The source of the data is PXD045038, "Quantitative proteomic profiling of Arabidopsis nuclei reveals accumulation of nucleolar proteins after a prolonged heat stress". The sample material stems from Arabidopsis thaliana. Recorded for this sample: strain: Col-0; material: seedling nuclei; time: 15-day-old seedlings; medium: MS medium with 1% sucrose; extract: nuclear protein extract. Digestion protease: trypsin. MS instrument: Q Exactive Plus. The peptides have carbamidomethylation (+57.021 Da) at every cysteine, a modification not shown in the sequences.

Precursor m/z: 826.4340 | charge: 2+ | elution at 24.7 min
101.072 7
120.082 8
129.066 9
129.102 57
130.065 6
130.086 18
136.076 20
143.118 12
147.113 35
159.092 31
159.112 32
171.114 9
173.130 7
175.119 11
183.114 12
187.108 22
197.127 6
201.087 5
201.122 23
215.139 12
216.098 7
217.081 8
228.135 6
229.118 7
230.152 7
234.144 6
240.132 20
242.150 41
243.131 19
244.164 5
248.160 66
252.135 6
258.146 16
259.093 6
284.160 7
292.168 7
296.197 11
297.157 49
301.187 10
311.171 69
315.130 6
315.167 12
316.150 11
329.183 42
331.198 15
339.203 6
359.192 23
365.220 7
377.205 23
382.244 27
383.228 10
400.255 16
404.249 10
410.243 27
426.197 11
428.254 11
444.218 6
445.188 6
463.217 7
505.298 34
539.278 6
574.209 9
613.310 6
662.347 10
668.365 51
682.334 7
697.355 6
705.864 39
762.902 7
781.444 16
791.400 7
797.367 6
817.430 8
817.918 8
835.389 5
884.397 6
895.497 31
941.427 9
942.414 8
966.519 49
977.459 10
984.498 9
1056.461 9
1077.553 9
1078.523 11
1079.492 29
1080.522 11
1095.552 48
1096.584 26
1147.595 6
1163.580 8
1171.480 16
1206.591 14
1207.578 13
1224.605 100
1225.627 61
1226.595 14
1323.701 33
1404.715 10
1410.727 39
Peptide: AGISVEEANIYKETK (high)
Matched intensity: 65% | Backbone bonds with an ion: 13 of 14 | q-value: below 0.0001 | Measured neutral mass: 1650.853 Da | Order taken from the database: A1-G2
Peak assignments: y1 at 147.113 | y2 at 248.160 | y3 at 377.205 | y4 at 505.298 | y5 at 668.365 | y6 at 781.444 | y7 at 895.497 | y8 at 966.519 | y9 at 1095.552 | y10 at 1224.605 | y11 at 1323.701 | y11^2+ at 662.347 | y12 at 1410.727 | y12^2+ at 705.864 | b2 at 129.066 | b3 at 242.150 | b4 at 329.183 | b5 at 428.254 | b10 at 984.498 | b13 at 1404.715 | y1-18 at 129.102 | y1-17 at 130.086 | y2-18 at 230.152 | y3-18 at 359.192 | y9-18 at 1077.553 | y9-17 at 1078.523 | y10-18 at 1206.591 | y10-17 at 1207.578 | y12-17^2+ at 697.355 | b4-18 at 311.171 | b5-18 at 410.243 | b6-18 at 539.278 | a2 at 101.072 | a4 at 301.187 | a5 at 400.255 | precursor-18^2+ at 817.430 | precursor-17^2+ at 817.918 | int(GI-28) at 143.118 | int(SV-28) at 159.112 | int(GI) at 171.114 | int(SV) at 187.108 | int(EA) at 201.087 | int(NI) at 228.135 | int(VE) at 229.118 | int(KE) at 258.146 | int(EE) at 259.093 | int(YK) at 292.168 | int(EAN) at 315.130 | int(SVE) at 316.150 | imm Y at 136.076